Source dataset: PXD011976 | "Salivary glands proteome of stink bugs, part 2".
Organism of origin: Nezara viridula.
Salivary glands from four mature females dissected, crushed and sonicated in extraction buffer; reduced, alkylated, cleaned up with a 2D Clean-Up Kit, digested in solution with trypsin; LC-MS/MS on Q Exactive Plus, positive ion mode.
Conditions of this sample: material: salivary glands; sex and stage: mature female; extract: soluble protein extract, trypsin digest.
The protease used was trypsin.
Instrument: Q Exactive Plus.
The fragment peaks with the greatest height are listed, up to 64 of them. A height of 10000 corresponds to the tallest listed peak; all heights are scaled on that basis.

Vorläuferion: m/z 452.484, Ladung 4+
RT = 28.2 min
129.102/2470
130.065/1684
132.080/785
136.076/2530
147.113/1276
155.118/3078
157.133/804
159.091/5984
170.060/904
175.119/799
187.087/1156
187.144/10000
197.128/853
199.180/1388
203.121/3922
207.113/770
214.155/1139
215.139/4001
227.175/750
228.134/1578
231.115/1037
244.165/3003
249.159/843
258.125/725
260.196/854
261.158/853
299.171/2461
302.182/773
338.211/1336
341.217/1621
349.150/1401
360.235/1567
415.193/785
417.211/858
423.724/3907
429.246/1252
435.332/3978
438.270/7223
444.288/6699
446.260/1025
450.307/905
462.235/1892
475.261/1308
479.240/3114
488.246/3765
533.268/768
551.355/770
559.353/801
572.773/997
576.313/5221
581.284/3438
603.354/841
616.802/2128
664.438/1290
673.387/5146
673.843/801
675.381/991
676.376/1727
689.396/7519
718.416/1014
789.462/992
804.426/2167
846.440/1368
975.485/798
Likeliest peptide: INAYLAWEGADKDGRK (0.99)
Bond coverage: 11 of 15
Protein: Elongation factor 1-gamma (NEZAVI_LOCUS11495, A0A9P0MRW8)
Position in protein: 400-415
Taxon: Nezara viridula
Residues the ladder does not order: I1-N2, G9-D11, G14-R15
Marked peaks:
  129.102 y1-H2O
  136.076 imm Y
  147.113 y1
  159.091 y4^3
  228.134 b2
  299.171 b3
  302.182 y5^2
  349.150 NAY internal
  360.235 y3
  423.724 y8^2
  462.235 b4
  475.261 y4
  479.240 y9-H2O^2
  488.246 y9^2
  572.773 y10-NH3^2
  581.284 y10^2
  603.354 y5
  616.802 y11^2
  846.440 y8
  975.485 y9
Probable second peptide in the scan: QLLLPPPK, charge 2, m/z 453.29; its peaks: y2 244.165, y3 341.217, y4 438.270, y5 551.355, y6 664.438